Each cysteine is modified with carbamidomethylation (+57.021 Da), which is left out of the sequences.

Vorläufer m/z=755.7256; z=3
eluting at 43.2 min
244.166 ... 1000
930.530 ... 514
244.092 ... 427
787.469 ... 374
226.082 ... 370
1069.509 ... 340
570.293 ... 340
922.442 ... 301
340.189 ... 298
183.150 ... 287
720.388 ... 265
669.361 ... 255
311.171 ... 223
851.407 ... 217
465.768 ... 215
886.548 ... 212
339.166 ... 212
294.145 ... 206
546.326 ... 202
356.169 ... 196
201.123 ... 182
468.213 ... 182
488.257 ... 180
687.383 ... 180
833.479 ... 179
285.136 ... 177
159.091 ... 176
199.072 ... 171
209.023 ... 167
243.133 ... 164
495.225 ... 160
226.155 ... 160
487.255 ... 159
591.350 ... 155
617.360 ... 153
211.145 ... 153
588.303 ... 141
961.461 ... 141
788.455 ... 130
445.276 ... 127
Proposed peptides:
  ENIEVFHAFFTPLEFTVPK (strong, 90%)
Chemical formula: C110H157N23O29
Theoretical neutral mass: 2264.1518 Da
Precursor mass error: +1.4 ppm
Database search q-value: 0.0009
From protein: thioredoxin-disulfide reductase (NADPH) (M513_10488, A0A085LUI7)
Organism: Trichuris suis
Neutral mass: 2264.155 Da
Order taken from the database: E1-N2, I3-T11, F15-V17, P18-K19
Annotated peaks: 183.150 int PL-CO; 201.123 int TV; 211.145 int PL; 226.082 b2-H2O; 226.155 y2-H2O; 243.133 int IE; 244.092 b2; 244.166 y2; 285.136 int FH; 339.166 b3-H2O; 340.189 int PLE; 356.169 int FHA; 465.768 y8²⁺; 468.213 b4-H2O; 487.255 int PLEF; 588.303 int PLEFT; 591.350 y5; 720.388 y6; 833.479 y7; 851.407 b7-H2O; 922.442 b8-H2O; 930.530 y8; 1069.509 b9-H2O

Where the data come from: This one is from Trichuris suis. Digest: trypsin. Analysis was carried out on Q Exactive.